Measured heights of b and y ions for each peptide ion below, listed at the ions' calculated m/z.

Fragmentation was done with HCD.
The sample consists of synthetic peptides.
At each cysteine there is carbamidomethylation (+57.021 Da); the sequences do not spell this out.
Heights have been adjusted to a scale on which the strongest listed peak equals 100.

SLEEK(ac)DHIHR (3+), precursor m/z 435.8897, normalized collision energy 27
175.119 14 y1
201.123 20 b2
281.664 3 y4(2+)
312.178 16 y2
330.166 2 b3
339.178 2 y5(2+)
424.230 14 y6(2+)
425.262 8 y3
488.752 22 y7(2+)
553.273 100 y8(2+)
562.321 9 y4
609.815 8 y9(2+)
677.348 7 y5
847.453 3 y6

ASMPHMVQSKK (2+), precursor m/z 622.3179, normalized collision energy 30
147.113 13 y1
159.076 5 b2
275.208 4 y2
290.117 2 b3
362.240 6 y3
387.170 1 b4
429.237 24 y7(2+)
477.763 100 y8(2+)
490.298 5 y4
524.229 5 b5
543.283 18 y9(2+)
549.265 3 b10(2+)
586.799 10 y10(2+)
589.367 10 y5
655.269 5 b6
720.407 17 y6
754.337 7 b7
857.466 13 y7
882.396 6 b8
954.519 46 y8
969.428 6 b9
1085.559 2 y9
1097.523 6 b10

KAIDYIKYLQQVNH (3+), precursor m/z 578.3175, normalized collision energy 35
156.077 100 y1
200.139 17 b2
270.120 59 y2
313.223 15 b3
369.188 21 y3
428.250 19 b4
497.247 17 y4
498.282 8 b8(2+)
515.277 17 y8(2+)
554.824 6 b9(2+)
571.819 6 y9(2+)
618.853 4 b10(2+)
625.305 23 y5
653.351 9 y10(2+)
682.882 2 b11(2+)
704.398 34 b6
710.865 11 y11(2+)
732.417 4 b12(2+)
738.389 34 y6
767.407 13 y12(2+)
789.438 2 b13(2+)
802.925 17 y13(2+)
832.493 11 b7
901.453 38 y7
995.556 4 b8
1029.548 23 y8
1108.640 4 b9
1142.632 6 y9

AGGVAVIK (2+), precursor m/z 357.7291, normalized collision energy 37
129.066 49 b2
147.113 49 y1
186.087 17 b3
260.197 83 y2
285.156 100 b4
359.265 25 y3
430.302 61 y4
529.371 10 y5
586.392 27 y6
643.414 55 y7

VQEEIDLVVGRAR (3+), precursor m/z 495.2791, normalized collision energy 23
228.134 17 b2
357.177 2 b3
385.753 4 y7(2+)
443.267 3 y8(2+)
499.809 4 y9(2+)
564.330 12 y10(2+)
619.841 4 b11(2+)
628.852 100 y11(2+)
692.881 17 y12(2+)

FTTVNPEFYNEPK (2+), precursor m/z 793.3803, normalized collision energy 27
147.113 2 y1
244.166 12 y2
249.123 9 b2
350.171 7 b3
449.239 4 b4
487.251 5 y4
512.243 9 y8(2+)
563.282 5 b5
569.264 7 y9(2+)
650.314 8 y5
797.383 10 y6
926.425 5 y7
1023.478 100 y8
1137.521 58 y9
1236.589 14 y10
1337.637 14 y11

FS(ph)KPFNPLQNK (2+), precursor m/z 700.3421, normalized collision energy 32
147.113 4 y1
261.156 13 y2
389.214 7 y3
479.261 10 y8(2+)
502.298 2 y4
543.309 2 y9(2+)
599.351 32 y5
713.394 13 y6
860.462 8 y7
957.515 100 y8

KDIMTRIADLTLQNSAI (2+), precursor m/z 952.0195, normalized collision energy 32
132.102 21 y1
203.139 28 y2
244.129 34 b2
290.171 9 y3
357.213 22 b3
404.214 14 y4
488.254 9 b4
522.779 16 b9(2+)
532.273 21 y5
579.321 33 b10(2+)
629.845 79 b11(2+)
686.387 85 b12(2+)
745.403 31 b6
746.404 11 y7
750.416 75 b13(2+)
807.438 45 b14(2+)
830.459 14 y15(2+)
850.954 30 b15(2+)
858.487 20 b7
859.488 15 y8
886.472 20 b16(2+)
929.524 41 b8
1044.551 100 b9
1045.552 57 y10
1157.635 49 b10
1158.636 33 y11
1258.682 35 b11
1371.766 50 b12
1499.825 22 b13

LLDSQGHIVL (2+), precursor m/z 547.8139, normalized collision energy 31
132.102 14 y1
227.175 57 b2
231.170 8 y2
342.202 10 b3
376.190 12 b7(2+)
429.234 3 b4
432.732 8 b8(2+)
481.313 8 y4
538.335 10 y5
666.393 3 y6
751.373 54 b7
753.425 20 y7
864.457 16 b8
868.452 100 y8
963.526 12 b9
981.536 43 y9

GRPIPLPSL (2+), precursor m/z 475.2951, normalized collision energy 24
132.102 4 y1
214.130 1 b2
219.134 3 y2
261.163 6 b5(2+)
316.187 89 y3
317.705 4 b6(2+)
366.232 18 b7(2+)
409.748 9 b8(2+)
424.267 12 b4
521.319 3 b5
526.324 5 y5
634.404 100 b6
818.488 6 b8

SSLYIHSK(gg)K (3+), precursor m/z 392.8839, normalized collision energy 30
147.113 17 y1
175.071 28 b2
288.155 3 b3
307.174 56 y4(2+)
363.716 34 y5(2+)
389.251 19 y2
445.248 51 y6(2+)
476.283 67 y3
501.790 31 y7(2+)
545.306 19 y8(2+)
613.342 100 y4
726.426 50 y5
889.489 24 y6

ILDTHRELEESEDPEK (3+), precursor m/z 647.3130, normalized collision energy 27
147.113 8 y1
227.175 10 b2
276.155 2 y2
342.202 5 b3
373.208 51 y3
433.230 3 b7(2+)
488.235 4 y4
489.772 4 b8(2+)
554.293 8 b9(2+)
617.278 1 y5
618.815 8 b10(2+)
662.331 3 b11(2+)
680.815 5 y11(2+)
704.310 5 y6
726.852 3 b12(2+)
749.344 10 y12(2+)
784.365 56 b13(2+)
799.868 21 y13(2+)
832.892 1 b14(2+)
833.352 5 y7
857.382 100 y14(2+)
865.453 1 b7
897.413 6 b15(2+)
913.924 34 y15(2+)
962.395 4 y8
978.537 1 b8
1075.479 1 y9
1107.579 1 b9

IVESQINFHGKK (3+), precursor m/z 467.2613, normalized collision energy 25
147.113 2 y1
213.160 18 b2
332.229 3 y3
342.202 1 b3
422.245 1 y7(2+)
469.288 2 y4
486.275 3 y8(2+)
529.791 19 y9(2+)
594.312 100 y10(2+)
616.357 2 y5
643.846 41 y11(2+)
730.399 5 y6
843.484 4 y7
1058.574 1 y9